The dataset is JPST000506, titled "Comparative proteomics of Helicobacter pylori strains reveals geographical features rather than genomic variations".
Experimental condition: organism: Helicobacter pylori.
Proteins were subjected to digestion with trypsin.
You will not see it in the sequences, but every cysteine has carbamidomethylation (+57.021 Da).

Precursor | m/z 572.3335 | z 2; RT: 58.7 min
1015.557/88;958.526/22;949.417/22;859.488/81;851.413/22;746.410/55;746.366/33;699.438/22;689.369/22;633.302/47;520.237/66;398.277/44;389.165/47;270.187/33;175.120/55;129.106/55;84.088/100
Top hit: KGVILINCAR
Est. probability: 0.50
Alternatives: KGVILLNCAR 0.50
Measured neutral mass: 1142.652 Da
Assignments for the first candidate:
175.120  y1
389.165  y3-NH3
398.277  b4
520.237  y4
633.302  y5
746.410  y6
859.488  y7
1015.557  y9